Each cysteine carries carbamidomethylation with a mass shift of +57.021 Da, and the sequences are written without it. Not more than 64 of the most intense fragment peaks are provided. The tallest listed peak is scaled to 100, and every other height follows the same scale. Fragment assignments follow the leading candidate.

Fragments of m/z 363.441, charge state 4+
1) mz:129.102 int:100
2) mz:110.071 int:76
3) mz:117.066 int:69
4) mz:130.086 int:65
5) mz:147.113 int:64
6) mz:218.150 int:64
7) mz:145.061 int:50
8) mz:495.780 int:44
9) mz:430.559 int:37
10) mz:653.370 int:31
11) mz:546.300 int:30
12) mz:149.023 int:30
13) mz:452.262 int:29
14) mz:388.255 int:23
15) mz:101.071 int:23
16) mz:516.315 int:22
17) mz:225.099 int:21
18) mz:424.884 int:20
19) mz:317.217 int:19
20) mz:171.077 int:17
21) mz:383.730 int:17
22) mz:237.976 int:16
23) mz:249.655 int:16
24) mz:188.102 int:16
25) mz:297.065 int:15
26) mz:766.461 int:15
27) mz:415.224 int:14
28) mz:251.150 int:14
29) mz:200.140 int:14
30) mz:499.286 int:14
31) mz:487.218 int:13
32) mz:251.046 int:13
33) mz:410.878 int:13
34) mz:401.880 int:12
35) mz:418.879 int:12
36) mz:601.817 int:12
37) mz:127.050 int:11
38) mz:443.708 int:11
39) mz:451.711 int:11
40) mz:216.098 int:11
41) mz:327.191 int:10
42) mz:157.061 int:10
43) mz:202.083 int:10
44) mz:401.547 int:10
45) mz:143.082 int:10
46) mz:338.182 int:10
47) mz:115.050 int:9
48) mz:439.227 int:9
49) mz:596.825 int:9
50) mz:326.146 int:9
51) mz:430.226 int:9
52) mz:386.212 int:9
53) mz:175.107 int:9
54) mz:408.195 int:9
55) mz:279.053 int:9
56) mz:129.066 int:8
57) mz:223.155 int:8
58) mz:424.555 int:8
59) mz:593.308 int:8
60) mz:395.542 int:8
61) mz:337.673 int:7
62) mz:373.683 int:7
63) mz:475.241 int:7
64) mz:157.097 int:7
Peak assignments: 147.113 y1 +K; 218.150 y2 +A; 317.217 y3 +V; 388.255 y4 +A; 516.315 y5 +Q; 653.370 y6 +H; 327.191 y6^2; 766.461 y7 +L; 383.730 y7^2; 452.262 y8^2 +H; 495.780 y9^2 +S; 546.300 y10^2 +T; 596.825 y11^2 +T; 145.061 b2 +GS; 129.102 y1-H2O; 130.086 y1-NH3; 200.140 y2-H2O; 499.286 y5-NH3; 127.050 b2-H2O; 117.066 a2; 188.102 int NT-CO; 202.083 int SN; 216.098 int NT; 223.155 int HL-CO; 225.099 int SH; 251.150 int HL; 326.146 int TSH; 338.182 int SHL; 439.227 int TSHL; 475.241 int SHLH; 101.071 Imm-Q; 110.071 Imm-H
Hits:
  GSNTTSHLHQAVAK	very strong
Modified residues: none | Calculated mass: 1449.7324 Da | Matched intensity: 70% | Bond coverage: 12 of 13 | Organism: Homo sapiens | Order not shown by the fragments: G1-S2

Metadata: Species in the dataset: Homo sapiens and Mus musculus. Protein cleavage by trypsin. These spectra were measured on Q Exactive.